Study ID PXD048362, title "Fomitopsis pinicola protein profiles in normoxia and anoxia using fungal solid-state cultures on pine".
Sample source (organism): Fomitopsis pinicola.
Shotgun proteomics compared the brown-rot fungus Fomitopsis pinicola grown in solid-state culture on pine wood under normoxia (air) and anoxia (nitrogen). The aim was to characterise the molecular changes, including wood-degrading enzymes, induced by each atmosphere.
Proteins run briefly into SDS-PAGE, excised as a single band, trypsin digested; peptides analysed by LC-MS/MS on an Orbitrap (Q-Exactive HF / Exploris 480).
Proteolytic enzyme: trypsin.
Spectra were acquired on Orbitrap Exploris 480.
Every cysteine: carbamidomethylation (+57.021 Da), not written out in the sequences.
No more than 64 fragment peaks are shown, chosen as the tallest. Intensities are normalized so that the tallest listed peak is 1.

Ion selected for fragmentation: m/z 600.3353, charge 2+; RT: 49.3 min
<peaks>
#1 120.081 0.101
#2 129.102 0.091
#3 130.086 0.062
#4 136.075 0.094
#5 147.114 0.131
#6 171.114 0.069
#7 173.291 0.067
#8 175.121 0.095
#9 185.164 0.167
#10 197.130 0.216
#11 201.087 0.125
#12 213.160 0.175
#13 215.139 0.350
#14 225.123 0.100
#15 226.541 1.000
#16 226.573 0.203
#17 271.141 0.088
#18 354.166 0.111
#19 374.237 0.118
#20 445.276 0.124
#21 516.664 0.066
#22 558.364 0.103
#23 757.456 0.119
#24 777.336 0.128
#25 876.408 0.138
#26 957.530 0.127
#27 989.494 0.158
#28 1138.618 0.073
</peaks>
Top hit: ELEAAQLAAGVK, 99%
Modifications: none | Monoisotopic mass: 1198.6558 Da | Order taken from the database: E1-L2, E3-A4, A5-Q6, A9-V11
Assigned peaks: y1-18 (129.102); y1-17 (130.086); y1 (147.114); a2 (215.139); b2-18 (225.123); int(AAQ) (271.141); b3-18 (354.166); y4 (374.237); y5 (445.276); y6 (558.364); y8 (757.456); y10 (957.530)